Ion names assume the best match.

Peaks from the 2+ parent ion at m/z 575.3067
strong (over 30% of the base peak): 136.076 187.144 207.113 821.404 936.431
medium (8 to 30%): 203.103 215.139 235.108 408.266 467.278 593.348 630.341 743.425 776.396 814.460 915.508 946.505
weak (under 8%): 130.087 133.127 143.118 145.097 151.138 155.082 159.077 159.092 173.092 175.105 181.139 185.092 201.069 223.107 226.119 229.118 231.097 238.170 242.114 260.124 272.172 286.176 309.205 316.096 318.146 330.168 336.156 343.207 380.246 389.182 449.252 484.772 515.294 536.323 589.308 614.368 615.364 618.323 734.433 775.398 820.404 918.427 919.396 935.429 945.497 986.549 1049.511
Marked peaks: 151.138 is y1; 238.170 is y2; 309.205 is y3; 380.246 is y4; 467.278 is y5; 630.341 is y6; 743.425 is y7; 814.460 is y8; 915.508 is y9; 986.549 is y10; 235.108 is b2; 336.156 is b3; 133.127 is y1-H2O; 449.252 is y9-H2O^2+; 484.772 is y10-H2O^2+; 318.146 is b3-H2O; 389.182 is b4-H2O; 207.113 is a2; 286.176 is internal TAL; 136.076 is imm Y
Peptide: YATALYSAASK(+4) (99%)
Molecular formula: C52H76[2H]4N12O17
Calculated mass: 1148.6015 Da
Bonds covered: 10 of 10
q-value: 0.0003
Source protein: ATP synthase peripheral stalk subunit OSCP, mitochondrial (ATP5PO, P48047)
Precursor neutral mass: 1148.599 Da
Order not shown by the fragments: none

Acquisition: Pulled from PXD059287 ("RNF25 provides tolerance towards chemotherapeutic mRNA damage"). The origin of the sample is Homo sapiens. Recorded for this sample: strain: HAP1; material: cells; dose: 5 µM; time: 4 hours; extract: diGly (ubiquitin remnant) peptide enrichment. Digestion was done with trypsin. Instrument used: Q Exactive Plus. Fragmentation used: HCD.